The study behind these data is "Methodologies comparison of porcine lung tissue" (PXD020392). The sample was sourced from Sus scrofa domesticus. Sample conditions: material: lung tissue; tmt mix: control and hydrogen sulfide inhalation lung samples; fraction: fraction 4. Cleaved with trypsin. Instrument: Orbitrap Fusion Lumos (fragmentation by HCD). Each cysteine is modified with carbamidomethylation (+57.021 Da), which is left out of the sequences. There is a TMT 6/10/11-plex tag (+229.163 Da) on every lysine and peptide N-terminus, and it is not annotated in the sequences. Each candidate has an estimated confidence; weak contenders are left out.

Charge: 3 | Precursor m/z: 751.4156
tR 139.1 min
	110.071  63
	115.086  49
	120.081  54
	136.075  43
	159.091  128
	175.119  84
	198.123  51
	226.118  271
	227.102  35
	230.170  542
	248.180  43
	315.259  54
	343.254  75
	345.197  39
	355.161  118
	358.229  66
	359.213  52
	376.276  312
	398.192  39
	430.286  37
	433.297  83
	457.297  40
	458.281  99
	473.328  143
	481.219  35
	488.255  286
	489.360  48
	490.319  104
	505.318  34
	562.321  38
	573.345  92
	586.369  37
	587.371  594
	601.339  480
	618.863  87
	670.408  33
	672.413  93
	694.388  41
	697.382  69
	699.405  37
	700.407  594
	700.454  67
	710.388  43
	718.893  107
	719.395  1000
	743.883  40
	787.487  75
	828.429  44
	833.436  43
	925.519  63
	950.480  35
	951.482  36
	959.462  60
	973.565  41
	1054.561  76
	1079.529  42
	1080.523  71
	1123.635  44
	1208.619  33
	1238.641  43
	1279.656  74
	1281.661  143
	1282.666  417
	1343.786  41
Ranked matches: {"EELVPQEPQWSLPNK": "99%"}
Modifications: only the fixed ones
Formula: C97[13C]8H164N22[15N]2O30
Calculated monoisotopic mass: 2251.2254 Da
Precursor error: -0.2 ppm
Measured neutral mass: 2251.225 Da
Stretches of unproven order: P5-Q6, P8-Q9
Ions assigned:
	110.071  63 (n/a)
	115.086  49 (n/a)
	120.081  54 (n/a)
	136.075  43 (n/a)
	159.091  128 (immonium W)
	175.119  84 (n/a)
	198.123  51 (internal PQ-CO)
	226.118  271 (internal PQ)
	227.102  35 (internal EP)
	230.170  542 (tag ion)
	248.180  43 (n/a)
	315.259  54 (n/a)
	343.254  75 (n/a)
	345.197  39 (n/a)
	355.161  118 (internal PQE)
	358.229  66 (n/a)
	359.213  52 (b1)
	376.276  312 (y1)
	398.192  39 (n/a)
	430.286  37 (n/a)
	433.297  83 (n/a)
	457.297  40 (n/a)
	458.281  99 (n/a)
	473.328  143 (n/a)
	481.219  35 (n/a)
	488.255  286 (b2)
	489.360  48 (n/a)
	490.319  104 (y2)
	505.318  34 (n/a)
	562.321  38 (n/a)
	573.345  92 (a3)
	586.369  37 (n/a)
	587.371  594 (y3)
	601.339  480 (b3)
	618.863  87 (n/a)
	670.408  33 (n/a)
	672.413  93 (a4)
	694.388  41 (n/a)
	697.382  69 (n/a)
	699.405  37 (n/a)
	700.407  594 (b4)
	700.454  67 (y4)
	710.388  43 (n/a)
	718.893  107 (n/a)
	719.395  1000 (y10-H2O 2+)
	743.883  40 (n/a)
	787.487  75 (y5)
	828.429  44 (n/a)
	833.436  43 (n/a)
	925.519  63 (b6)
	950.480  35 (n/a)
	951.482  36 (n/a)
	959.462  60 (n/a)
	973.565  41 (y6)
	1054.561  76 (b7)
	1079.529  42 (n/a)
	1080.523  71 (n/a)
	1123.635  44 (n/a)
	1208.619  33 (n/a)
	1238.641  43 (n/a)
	1279.656  74 (n/a)
	1281.661  143 (n/a)
	1282.666  417 (n/a)
	1343.786  41 (n/a)